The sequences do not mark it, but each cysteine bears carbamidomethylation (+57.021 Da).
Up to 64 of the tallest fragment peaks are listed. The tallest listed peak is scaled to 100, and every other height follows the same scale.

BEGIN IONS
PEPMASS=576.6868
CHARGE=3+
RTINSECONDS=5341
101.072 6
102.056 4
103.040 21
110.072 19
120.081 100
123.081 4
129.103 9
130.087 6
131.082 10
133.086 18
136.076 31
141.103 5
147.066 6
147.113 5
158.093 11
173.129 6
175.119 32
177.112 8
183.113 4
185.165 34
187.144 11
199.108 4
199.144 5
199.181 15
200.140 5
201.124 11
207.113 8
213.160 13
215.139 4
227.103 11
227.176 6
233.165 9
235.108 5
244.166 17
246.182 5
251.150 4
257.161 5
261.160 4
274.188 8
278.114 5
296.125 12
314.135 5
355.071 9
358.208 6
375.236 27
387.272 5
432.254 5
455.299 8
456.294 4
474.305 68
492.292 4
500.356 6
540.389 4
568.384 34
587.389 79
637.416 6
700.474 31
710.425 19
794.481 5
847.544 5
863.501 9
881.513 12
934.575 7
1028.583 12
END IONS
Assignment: K(+114.04)VLLPESFLIVTVR (0.99)
Mods: a diglycine remnant of ubiquitin on K1
Molecular formula: C81H138N20O21
Calculated mass: 1727.0345 Da
Error: +2.3 ppm
Backbone bonds with an ion: 10 of 13
Protein match: NACHT, LRR and PYD domains-containing protein 5 (NLRP5, P59047)
Protein positions: 397-410
Annotated peaks: 102.056 [immonium E]; 120.081 [immonium F]; 158.093 [y1-NH3]; 173.129 [int. VT-CO]; 175.119 [y1]; 183.113 [int. VT-H2O]; 185.165 [int. VL-CO]; 199.108 [int. PE-CO]; 199.181 [int. LL-CO]; 201.124 [int. VT]; 207.113 [int. SF-CO]; 213.160 [int. VL]; 227.103 [int. PE]; 227.176 [int. LL]; 233.165 [int. FL-CO]; 235.108 [int. SF]; 257.161 [y2-NH3]; 261.160 [int. FL]; 274.188 [y2]; 296.125 [int. PES-H2O]; 314.135 [int. PES]; 358.208 [y3-NH3]; 375.236 [y3]; 432.254 [b7-H2O^2]; 455.299 [b3]; 456.294 [y4-H2O]; 474.305 [y4]; 540.389 [a4]; 568.384 [b4]; 587.389 [y5]; 700.474 [y6]; 794.481 [b6]; 847.544 [y7]; 863.501 [b7-H2O]; 881.513 [b7]; 934.575 [y8]; 1028.583 [b8]

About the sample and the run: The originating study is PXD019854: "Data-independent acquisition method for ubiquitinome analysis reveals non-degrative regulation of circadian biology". Organism(s): Homo sapiens. The sample: strain: U2OS; material: cells; treatment: MG132 (proteasome inhibitor); dose: 10 µM; time: 4 h; medium: DMEM with 10% fetal bovine serum; extract: diGly (K-ε-GG) antibody enrichment; fraction: pool P1. Enzyme used for proteolysis: trypsin. Instrument: Q Exactive, HCD.